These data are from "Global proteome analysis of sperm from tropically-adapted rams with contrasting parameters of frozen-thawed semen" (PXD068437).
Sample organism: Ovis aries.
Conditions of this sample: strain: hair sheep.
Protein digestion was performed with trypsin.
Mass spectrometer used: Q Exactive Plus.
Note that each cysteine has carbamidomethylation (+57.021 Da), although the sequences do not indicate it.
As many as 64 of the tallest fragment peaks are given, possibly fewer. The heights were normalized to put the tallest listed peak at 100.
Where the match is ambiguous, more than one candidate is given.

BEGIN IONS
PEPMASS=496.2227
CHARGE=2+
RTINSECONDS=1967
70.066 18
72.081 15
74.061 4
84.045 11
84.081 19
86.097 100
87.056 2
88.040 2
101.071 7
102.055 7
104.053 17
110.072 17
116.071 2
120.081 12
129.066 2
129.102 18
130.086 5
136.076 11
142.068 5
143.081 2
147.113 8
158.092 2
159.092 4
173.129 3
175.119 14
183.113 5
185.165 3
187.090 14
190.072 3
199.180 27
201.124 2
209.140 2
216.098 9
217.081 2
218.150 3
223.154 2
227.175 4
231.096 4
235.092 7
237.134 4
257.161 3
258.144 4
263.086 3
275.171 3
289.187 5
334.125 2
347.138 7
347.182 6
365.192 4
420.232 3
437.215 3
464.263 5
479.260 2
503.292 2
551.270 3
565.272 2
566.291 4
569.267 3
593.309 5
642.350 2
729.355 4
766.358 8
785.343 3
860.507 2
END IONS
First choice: MMYSGFQK [99%]
Calculated mass: 990.4303 Da
Precursor error: +0.5 ppm
Intensity explained: 28%
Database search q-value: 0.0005
From protein: Uncharacterized protein (IQCN, A0AC11ESG5)
Species: Ovis aries
Measured neutral mass: 990.431 Da
Order not fixed by the main ion series: G5-F6
Assignments: 147.113 -> y1 +K, 275.171 -> y2 +Q, 479.260 -> y4 +GF, 566.291 -> y5 +S, 729.355 -> y6 +Y, 263.086 -> b2 +MM, 129.102 -> y1-H2O, 130.086 -> y1-NH3, 257.161 -> y2-H2O, 258.144 -> y2-NH3, 235.092 -> a2, 84.045 -> imm(Q-NH3), 84.081 -> imm(K-NH3), 101.071 -> imm(Q), 104.053 -> imm(M), 120.081 -> imm(F), 136.076 -> imm(Y)